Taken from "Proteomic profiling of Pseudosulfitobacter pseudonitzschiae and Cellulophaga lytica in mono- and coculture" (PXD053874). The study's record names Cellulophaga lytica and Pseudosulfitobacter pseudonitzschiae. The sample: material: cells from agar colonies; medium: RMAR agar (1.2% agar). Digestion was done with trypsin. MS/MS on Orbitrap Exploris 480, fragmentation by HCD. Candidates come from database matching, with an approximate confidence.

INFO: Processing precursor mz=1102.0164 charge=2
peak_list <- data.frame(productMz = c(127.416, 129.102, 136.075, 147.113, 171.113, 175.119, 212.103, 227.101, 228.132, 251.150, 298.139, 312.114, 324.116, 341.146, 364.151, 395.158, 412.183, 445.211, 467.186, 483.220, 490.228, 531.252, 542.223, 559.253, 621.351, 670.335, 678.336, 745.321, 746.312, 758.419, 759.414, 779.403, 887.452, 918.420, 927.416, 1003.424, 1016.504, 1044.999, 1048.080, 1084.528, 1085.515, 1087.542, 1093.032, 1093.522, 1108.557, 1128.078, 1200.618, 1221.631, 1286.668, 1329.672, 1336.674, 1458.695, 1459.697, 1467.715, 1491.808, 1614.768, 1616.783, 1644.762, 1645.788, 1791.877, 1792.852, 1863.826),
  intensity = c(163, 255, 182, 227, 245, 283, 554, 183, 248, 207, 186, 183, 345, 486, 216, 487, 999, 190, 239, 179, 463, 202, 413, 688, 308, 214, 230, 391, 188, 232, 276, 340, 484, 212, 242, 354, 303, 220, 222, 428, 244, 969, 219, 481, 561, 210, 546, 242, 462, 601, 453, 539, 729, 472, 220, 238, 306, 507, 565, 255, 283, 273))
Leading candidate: NPEAFWEEIAEEHFLWR [confident]
PTMs: none; Molecular formula: C104H139N25O29; Theoretical neutral mass: 2202.0171 Da; Explained intensity: 56%; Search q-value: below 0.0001; Taxon: Cellulophaga lytica; Observed mass: 2202.018 Da
Peaks accounted for: 175.119 = y1+, 621.351 = y4+, 758.419 = y5+, 887.452 = y6+, 1016.504 = y7+, 1087.542 = y8+, 1200.618 = y9+, 1329.672 = y10+, 1458.695 = y11+, 1644.762 = y12+, 1791.877 = y13+, 1044.999 = y16++, 212.103 = b2+, 341.146 = b3+, 412.183 = b4+, 559.253 = b5+, 745.321 = b6+, 1003.424 = b8+, 324.116 = b3-NH3+, 395.158 = b4-NH3+, 542.223 = b5-NH3+, 1093.032 = precursor-H2O++, 1093.522 = precursor-NH3++, 227.101 = PE internal, 298.139 = PEA internal, 445.211 = PEAF internal, 467.186 = AEEH internal, 1459.697 = y11+ iso1